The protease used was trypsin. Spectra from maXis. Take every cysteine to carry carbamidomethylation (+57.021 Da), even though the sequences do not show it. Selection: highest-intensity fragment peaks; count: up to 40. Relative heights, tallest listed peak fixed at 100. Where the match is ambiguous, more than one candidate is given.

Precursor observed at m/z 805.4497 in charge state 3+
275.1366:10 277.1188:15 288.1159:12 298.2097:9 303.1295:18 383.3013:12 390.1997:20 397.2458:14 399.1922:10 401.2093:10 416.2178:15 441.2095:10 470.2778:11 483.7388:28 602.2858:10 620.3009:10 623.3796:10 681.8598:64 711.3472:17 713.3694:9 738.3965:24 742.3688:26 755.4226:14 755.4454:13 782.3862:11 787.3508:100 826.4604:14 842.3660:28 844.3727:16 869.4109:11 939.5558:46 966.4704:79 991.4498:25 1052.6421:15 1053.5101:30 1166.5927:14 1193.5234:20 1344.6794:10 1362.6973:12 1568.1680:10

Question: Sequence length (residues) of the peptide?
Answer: Its length is 22 residues.

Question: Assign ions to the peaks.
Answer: 288.12 (b(3)) | 298.21 (int(ALL)) | 397.25 (int(PVIS)) | 401.21 (b(4)) | 483.74 (y(8)(2+)) | 681.86 (y(12)(2+)) | 711.35 (y(5)) | 738.40 (y(13)(2+)) | 755.42 (b(7)) | 782.39 (y(6)) | 869.41 (y(7)) | 939.56 (b(9)) | 966.47 (y(8)) | 1052.64 (b(10)) | 1053.51 (y(9)) | 1166.59 (y(10)) | 1344.68 (y(12)-H2O) | 1362.70 (y(12))

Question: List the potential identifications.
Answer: SEALLQLLALPVISPSAIEYMR
Probability correct: 99%
Alternatives: nothing close

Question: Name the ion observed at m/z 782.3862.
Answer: The annotation at m/z 782.3862 is y(6), which stands for the last 6 residues (AIEYMR), charge 1+.

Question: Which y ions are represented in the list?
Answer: y5, y6, y7, y8, y9, y10, y12 and y13.

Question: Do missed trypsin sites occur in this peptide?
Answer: None.

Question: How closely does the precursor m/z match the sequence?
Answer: Error -0.7 ppm vs. calculated m/z 805.4503.